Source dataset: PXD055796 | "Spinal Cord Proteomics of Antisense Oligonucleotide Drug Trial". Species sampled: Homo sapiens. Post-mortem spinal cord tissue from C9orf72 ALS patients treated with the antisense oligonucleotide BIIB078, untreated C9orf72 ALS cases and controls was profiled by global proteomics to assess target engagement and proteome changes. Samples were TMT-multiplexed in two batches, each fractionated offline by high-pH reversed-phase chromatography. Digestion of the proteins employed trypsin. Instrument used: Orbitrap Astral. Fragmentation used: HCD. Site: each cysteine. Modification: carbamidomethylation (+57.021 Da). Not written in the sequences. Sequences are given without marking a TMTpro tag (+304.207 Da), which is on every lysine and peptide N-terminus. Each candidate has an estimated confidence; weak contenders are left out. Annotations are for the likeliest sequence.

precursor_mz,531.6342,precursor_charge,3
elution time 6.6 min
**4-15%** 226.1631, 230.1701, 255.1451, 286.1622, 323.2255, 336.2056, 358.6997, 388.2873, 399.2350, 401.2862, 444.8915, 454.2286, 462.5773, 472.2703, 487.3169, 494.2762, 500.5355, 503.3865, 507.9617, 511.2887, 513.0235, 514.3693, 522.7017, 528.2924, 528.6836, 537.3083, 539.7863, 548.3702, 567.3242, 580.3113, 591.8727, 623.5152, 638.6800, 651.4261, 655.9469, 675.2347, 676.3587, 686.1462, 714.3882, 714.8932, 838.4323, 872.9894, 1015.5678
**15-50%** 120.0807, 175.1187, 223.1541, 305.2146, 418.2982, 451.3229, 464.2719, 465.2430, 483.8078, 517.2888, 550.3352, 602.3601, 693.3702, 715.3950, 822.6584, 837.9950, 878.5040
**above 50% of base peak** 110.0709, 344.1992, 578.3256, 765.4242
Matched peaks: 110.0709: immonium H, 175.1187: y1+, 305.2146: intact tag, 399.2350: y4-NH3+, 465.2430: b1+, 539.7863: b6++, 550.3352: a2+, 578.3256: b2+, 580.3113: b7-H2O++, 602.3601: y6+, 765.4242: y7+, 878.5040: y8+, 1015.5678: y9+
Potential peptides:
  CLHIYSVLGAR - very high
PTMs: only the fixed ones
Elemental formula: C65[13C]7H118N18[15N]2O18S
Mass error: -1.3 ppm
Backbone bonds with an ion: 7 of 10
Residues whose order the peaks leave open: V7-A10